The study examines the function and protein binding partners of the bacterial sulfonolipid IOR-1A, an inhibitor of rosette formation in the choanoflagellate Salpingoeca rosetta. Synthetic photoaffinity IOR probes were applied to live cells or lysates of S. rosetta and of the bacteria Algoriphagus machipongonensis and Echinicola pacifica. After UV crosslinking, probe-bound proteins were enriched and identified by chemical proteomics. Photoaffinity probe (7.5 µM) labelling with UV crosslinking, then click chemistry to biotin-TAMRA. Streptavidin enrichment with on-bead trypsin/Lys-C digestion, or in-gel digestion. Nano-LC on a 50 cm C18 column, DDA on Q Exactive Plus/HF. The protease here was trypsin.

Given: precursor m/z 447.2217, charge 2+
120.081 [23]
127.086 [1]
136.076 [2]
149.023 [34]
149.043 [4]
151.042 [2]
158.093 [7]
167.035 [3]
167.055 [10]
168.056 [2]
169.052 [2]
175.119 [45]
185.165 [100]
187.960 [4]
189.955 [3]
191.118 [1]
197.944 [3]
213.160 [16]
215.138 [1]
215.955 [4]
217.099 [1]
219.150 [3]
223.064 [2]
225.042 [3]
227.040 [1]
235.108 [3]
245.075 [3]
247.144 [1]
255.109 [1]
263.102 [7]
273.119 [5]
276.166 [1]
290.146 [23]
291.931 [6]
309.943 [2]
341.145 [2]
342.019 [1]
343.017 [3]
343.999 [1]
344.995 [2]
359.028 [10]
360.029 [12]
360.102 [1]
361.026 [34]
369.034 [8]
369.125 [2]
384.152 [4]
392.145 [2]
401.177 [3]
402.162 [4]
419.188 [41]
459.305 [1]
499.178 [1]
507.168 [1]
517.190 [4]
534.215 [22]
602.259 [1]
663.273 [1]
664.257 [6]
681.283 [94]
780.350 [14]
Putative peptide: LVFDEDR
ID confidence: 0.99
Could also be: none in contention
Chemical formula: C39H60N10O14; Theoretical neutral mass: 892.4290 Da; Precursor mass error: -0.2 ppm; Intensity explained: 71%; Bonds covered: 6 of 6; From protein: Dynein axonemal heavy chain 7 (PTSG_07966, F2UGU8)
Matched peaks: a2 = 185.165, y5 = 681.283, y1 = 175.119, y3 = 419.188, immonium F = 120.081, y2 = 290.146, y4 = 534.215, b2 = 213.160, y6 = 780.350, FD internal = 263.102, y1-NH3 = 158.093, y5-NH3 = 664.257, y2-NH3 = 273.119, y4-NH3 = 517.190, y3-NH3 = 402.162, FD-CO internal = 235.108, y3-H2O = 401.177, VF-CO internal = 219.150, DE internal = 245.075, y5²⁺ = 341.145, FDE internal = 392.145, DED internal = 360.102, y5-H2O = 663.273, VF internal = 247.144